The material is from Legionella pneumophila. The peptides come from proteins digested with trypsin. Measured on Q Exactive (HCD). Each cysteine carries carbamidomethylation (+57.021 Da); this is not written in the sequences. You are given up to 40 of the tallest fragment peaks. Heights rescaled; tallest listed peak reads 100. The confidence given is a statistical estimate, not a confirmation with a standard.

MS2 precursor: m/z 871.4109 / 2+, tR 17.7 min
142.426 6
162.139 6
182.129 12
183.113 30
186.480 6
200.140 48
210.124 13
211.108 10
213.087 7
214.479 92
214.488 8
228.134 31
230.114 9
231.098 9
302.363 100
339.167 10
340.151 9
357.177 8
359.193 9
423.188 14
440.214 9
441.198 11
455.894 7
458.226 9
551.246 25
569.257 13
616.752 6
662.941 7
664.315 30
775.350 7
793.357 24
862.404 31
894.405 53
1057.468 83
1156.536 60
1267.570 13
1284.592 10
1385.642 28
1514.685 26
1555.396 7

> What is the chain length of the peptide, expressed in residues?
The peptide has 15 residues.

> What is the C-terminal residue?
Residue: lysine (K).

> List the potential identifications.
QVETQVYTEGTEETK (almost certain, 99%)

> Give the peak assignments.
| m/z | ion |
|---|---|
| 664.315 | y6 |
| 793.357 | y7 |
| 894.405 | y8 |
| 1057.468 | y9 |
| 1156.536 | y10 |
| 1284.592 | y11 |
| 1385.642 | y12 |
| 1514.685 | y13 |
| 228.134 | b2 |
| 357.177 | b3 |
| 458.226 | b4 |
| 359.193 | y3-H2O |
| 775.350 | y7-H2O |
| 1267.570 | y11-NH3 |
| 210.124 | b2-H2O |
| 211.108 | b2-NH3 |
| 339.167 | b3-H2O |
| 340.151 | b3-NH3 |
| 440.214 | b4-H2O |
| 441.198 | b4-NH3 |
| 569.257 | b5-NH3 |
| 200.140 | a2 |
| 862.404 | precursor-H2O++ |
| 213.087 | internal ET-H2O |
| 230.114 | internal TQ |
| 231.098 | internal ET |

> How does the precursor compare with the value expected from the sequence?
Expected m/z 871.4100; deviation +1.1 ppm.

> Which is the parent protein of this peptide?
IcmE protein (icmE, O53087), residues 814 to 828 (shared; other genes: 2).